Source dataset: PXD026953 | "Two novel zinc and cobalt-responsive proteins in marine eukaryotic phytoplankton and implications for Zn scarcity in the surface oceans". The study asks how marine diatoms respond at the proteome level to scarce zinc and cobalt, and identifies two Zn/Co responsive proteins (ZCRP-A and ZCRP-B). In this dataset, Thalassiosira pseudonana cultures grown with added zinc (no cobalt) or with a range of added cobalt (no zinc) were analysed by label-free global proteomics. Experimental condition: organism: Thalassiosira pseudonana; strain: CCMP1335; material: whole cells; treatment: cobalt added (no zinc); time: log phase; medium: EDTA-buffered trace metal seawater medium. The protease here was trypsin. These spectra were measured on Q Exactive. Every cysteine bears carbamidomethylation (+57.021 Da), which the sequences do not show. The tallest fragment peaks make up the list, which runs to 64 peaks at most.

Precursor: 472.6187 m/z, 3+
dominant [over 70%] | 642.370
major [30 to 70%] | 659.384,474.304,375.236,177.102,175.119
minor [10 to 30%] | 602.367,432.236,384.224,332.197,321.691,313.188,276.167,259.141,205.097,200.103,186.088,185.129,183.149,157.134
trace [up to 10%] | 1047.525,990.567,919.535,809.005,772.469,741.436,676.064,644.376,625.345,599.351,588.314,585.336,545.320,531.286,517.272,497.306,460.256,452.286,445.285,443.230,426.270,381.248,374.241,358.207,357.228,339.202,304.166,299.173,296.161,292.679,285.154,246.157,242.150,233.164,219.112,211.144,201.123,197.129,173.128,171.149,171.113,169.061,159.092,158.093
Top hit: IAQLAFLGQVVTR
How sure: secure
Calculated mass: 1414.8296 Da
Explained intensity: 60%
Bond coverage: 11 of 12
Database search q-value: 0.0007
Order not fixed by the main ion series: I1-A2
Ion assignments:
ion	m/z
y(1)	175.119
y(2)	276.167
y(3)	375.236
y(4)	474.304
y(5)	602.367
y(6)	659.384
y(7)	772.469
y(8)	919.535
y(9)	990.567
b(2)	185.129
b(3)	313.188
b(4)	426.270
b(5)	497.306
b(6)	644.376
y(1)-NH3	158.093
y(2)-NH3	259.141
y(3)-H2O	357.228
y(3)-NH3	358.207
y(5)-NH3	585.336
y(5)-H2O^2+	292.679
b(3)-NH3	296.161
a(2)	157.134
int. LG	171.113
int. VT-CO	173.128
int. GQ	186.088
int. AQ	200.103
int. VT	201.123
int. AF	219.112
int. QL	242.150
int. GQV	285.154
int. LGQ	299.173
int. LAF	332.197
int. AQLA	384.224
int. LAFL	445.285
int. QLAF	460.256